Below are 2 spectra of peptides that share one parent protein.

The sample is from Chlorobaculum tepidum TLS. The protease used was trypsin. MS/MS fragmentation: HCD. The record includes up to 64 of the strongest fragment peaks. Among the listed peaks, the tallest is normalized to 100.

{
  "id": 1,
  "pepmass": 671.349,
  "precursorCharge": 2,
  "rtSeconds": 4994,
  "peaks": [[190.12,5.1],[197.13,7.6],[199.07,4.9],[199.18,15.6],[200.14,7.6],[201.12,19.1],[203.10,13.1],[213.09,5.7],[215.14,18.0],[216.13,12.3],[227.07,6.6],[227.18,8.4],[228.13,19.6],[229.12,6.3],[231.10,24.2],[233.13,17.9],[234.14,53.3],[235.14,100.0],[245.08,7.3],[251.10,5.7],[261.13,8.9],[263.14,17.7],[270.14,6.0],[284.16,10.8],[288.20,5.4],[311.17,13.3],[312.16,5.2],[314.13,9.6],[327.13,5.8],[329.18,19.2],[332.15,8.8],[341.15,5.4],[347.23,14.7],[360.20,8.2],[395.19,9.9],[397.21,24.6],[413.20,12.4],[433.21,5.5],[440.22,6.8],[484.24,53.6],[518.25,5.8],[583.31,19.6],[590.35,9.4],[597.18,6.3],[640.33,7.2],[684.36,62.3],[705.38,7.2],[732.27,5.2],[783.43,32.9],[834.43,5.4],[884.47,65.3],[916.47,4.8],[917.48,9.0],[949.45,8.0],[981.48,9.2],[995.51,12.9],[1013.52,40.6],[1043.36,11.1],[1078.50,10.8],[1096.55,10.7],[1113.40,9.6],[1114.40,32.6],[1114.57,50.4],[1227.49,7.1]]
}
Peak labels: y2 +SK at 234.14 | y3 +Y at 397.21 | y4 +S at 484.24 | y5 +V at 583.31 | y6 +T at 684.36 | y7 +V at 783.43 | y8 +T at 884.47 | y9 +E at 1013.52 | y10 +T at 1114.57 | b3 +GGI at 228.13 | b4 +T at 329.18 | y2-H2O at 216.13 | y9-H2O at 995.51 | y10-H2O at 1096.55 | b4-H2O at 311.17 | b5-H2O at 440.22 | b7-H2O at 640.33 | a3 at 200.14 | int IT-H2O at 197.13 | int TV at 201.12 | int TE-CO at 203.10 | int TE-H2O at 213.09 | int IT at 215.14 | int TE at 231.10 | int SY at 251.10 | int TET-H2O at 314.13 | int TET at 332.15
Proposed sequence: GGITETVTVSYSK
Reliability: very strong
Lower-ranked matches: none in contention

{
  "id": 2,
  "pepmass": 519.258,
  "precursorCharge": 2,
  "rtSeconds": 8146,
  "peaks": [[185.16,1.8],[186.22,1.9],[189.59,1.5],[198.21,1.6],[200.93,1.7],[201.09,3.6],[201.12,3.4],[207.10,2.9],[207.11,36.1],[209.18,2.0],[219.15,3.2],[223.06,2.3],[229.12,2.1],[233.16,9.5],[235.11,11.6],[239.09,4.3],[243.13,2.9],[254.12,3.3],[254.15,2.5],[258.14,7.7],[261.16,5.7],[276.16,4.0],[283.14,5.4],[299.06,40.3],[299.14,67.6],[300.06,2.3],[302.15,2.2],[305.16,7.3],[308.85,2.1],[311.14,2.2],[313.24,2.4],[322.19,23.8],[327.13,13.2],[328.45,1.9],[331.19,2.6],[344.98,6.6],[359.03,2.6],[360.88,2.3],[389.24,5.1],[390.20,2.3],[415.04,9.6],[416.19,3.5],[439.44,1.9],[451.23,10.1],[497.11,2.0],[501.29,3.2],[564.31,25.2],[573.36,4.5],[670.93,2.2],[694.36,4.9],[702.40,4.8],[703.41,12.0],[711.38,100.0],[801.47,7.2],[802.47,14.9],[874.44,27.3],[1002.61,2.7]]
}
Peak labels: y2 +FR at 322.19 | y3 +E at 451.23 | y4 +L at 564.31 | y5 +F at 711.38 | y6 +Y at 874.44 | b2 +YY at 327.13 | y2-NH3 at 305.16 | y5-NH3 at 694.36 | a2 at 299.14 | int FL-CO at 233.16 | int LE at 243.13 | int FL at 261.16 | int YF-CO at 283.14 | int YF at 311.14 | int FLE at 390.20
Proposed sequence: YYFLEFR
Reliability: very strong
Lower-ranked matches: none in contention
Likely co-fragmented peptide: SFVEALLEK (2+, m/z 518.29): b2 at 235.11 | y2 at 276.16 | y3 at 389.24 | y5 at 573.36 | y6 at 702.40 | y7 at 801.47

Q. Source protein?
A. NADPH-dependent 7-cyano-7-deazaguanine reductase (queF, Q9F719).

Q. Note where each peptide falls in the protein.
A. YYFLEFR (60-66), GGITETVTVSYSK (102-114).

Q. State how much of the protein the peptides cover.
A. They account for 20 of the protein's 117 residues (17%).